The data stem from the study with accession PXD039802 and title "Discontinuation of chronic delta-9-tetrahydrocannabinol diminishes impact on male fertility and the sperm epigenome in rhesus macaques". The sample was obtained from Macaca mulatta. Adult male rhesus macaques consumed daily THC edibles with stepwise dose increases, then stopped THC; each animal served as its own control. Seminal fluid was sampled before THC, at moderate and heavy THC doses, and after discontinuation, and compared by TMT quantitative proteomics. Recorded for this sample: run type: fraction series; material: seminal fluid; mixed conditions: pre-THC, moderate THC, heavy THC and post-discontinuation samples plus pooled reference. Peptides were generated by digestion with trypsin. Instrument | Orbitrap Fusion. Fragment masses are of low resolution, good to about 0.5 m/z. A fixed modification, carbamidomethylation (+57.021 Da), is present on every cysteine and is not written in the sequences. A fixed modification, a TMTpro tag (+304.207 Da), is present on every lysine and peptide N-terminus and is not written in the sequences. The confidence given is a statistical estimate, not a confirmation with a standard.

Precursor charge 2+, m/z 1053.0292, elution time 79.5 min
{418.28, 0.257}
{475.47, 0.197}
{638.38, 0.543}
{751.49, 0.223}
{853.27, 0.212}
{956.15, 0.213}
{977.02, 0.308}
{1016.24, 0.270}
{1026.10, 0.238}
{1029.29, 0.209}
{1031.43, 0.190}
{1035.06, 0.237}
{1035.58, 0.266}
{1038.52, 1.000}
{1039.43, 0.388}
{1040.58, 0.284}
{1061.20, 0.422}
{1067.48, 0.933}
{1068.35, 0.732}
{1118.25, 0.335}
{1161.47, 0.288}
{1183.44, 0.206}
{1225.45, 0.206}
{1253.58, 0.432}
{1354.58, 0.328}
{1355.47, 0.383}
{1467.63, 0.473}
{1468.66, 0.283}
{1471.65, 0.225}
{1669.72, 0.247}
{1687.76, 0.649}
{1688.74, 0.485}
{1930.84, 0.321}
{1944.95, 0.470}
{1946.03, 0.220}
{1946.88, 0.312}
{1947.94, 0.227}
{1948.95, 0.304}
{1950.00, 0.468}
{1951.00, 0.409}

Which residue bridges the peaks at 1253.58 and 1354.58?
gap=101.00; residue=threonine (T); residue mass=101.05

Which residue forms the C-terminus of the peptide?
R, that is, arginine.

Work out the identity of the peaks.
1067.48 y10, 1253.58 y12 +AD, 1354.58 y13 +T, 1467.63 y14 +I, 1687.76 y16 +GY, 418.28 b1 +L, 475.47 b2 +G, 638.38 b3 +Y, 751.49 b4 +I, 1038.52 b7 +TAD, 1930.84 b16, 1669.72 y16-H2O or b14, 1039.43 b7 13C, 1068.35 y10 13C, 1468.66 y14 13C, 1688.74 y16 13C

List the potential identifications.
LGYITADGETSGSITCR
Assignment confidence: secure

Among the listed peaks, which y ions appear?
y10, y12, y13, y14 and y16.